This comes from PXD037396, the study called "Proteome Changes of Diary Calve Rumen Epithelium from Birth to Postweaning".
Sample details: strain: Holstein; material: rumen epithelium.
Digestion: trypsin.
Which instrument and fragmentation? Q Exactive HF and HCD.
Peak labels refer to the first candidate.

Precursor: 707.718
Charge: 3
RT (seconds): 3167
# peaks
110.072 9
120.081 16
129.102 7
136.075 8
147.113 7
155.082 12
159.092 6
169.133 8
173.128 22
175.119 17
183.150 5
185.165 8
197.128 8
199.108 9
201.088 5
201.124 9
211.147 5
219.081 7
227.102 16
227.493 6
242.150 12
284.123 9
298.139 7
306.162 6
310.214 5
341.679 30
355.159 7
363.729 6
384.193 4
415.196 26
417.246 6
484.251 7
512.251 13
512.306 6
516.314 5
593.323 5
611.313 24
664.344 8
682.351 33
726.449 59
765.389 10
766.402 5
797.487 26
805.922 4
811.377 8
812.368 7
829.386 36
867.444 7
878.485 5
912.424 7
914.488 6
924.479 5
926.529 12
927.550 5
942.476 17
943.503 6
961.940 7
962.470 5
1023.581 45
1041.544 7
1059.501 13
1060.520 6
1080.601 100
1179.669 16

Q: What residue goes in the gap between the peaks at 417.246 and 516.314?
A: That is a gap of 99.068, so it matches valine (V) (residue mass 99.068).

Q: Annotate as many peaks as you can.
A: 155.082 (internal GP); 175.119 (y(1)); 199.108 (b(2)); 201.088 (internal EA); 219.081 (internal AM(+15.99)); 227.102 (internal PE); 242.150 (internal AVA); 284.123 (internal GPE); 298.139 (internal PEA); 310.214 (internal PLV); 355.159 (internal GPEA); 363.729 (y(6)++); 417.246 (y(3)); 484.251 (a(7)); 512.251 (b(7)); 516.314 (y(4)); 611.313 (b(8)); 664.344 (b(9)-H2O); 682.351 (b(9)); 726.449 (y(6)); 765.389 (b(10)-CH4SO); 797.487 (y(7)); 811.377 (b(10)-H2O); 829.386 (b(10)); 926.529 (y(8)); 942.476 (b(11)); 1023.581 (y(9)); 1041.544 (b(12)); 1080.601 (y(10)); 1179.669 (y(11))

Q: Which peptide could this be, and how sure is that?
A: PTGGAGAVAM(+15.99)LVGPEAPLVLER
P(correct): 99%

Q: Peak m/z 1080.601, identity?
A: m/z 1080.601, ion y(10), the last 10 residues (GPEAPLVLER), charge 1+.

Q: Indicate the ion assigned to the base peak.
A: The ion y(10) gives the peak at m/z 1080.601; it corresponds to the last 10 residues (GPEAPLVLER), charge 1+.